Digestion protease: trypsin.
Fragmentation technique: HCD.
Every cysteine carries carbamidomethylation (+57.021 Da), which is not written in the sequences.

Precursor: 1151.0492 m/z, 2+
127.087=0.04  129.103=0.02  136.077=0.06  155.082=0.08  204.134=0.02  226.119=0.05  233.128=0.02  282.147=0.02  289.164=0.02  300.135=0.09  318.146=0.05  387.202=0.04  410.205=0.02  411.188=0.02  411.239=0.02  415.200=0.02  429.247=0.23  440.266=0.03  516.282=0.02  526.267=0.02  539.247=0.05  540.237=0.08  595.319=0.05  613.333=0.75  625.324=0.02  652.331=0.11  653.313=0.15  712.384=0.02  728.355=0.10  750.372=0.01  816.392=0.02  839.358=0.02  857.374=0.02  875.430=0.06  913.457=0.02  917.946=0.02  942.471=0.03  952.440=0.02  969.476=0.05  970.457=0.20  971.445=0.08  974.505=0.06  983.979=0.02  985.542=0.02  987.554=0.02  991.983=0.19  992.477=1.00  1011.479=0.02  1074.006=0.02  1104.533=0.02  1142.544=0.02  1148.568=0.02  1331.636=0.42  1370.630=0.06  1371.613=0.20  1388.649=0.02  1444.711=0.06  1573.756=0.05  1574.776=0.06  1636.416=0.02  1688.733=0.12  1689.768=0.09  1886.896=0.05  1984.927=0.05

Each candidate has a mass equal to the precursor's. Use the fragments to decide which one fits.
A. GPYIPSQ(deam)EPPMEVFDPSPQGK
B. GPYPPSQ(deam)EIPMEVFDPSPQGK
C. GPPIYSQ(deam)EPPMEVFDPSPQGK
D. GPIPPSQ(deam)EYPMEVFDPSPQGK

Choice B (GPYPPSQ(deam)EIPMEVFDPSPQGK).

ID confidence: confident
Ions assigned:
  992.477 y18(2+)
  613.333 y6
  1331.636 y12
  429.247 y4
  970.457 b9
  653.313 internal PPSQ(deam)EI
  728.355 y7
  300.135 b3-H2O
  540.237 internal PPSQ(deam)E
  155.082 b2
  136.077 immonium Y
  875.430 y8
  1444.711 y13
  974.505 y9
  1886.896 y17
  226.119 internal PQ
  1573.756 y14
  318.146 b3
  595.319 y6-H2O
  127.087 a2
  387.202 a4
  415.200 b4
  410.205 internal PSPQ
  411.239 y4-H2O
  857.374 b8
  952.440 b9-H2O
  1074.006 y19(2+)
  411.188 internal PPSQ(deam)
  516.282 y5
  839.358 b8-H2O
  1142.544 parent-NH3(2+)
  129.103 y1-H2O
  282.147 internal PPS
  204.134 y2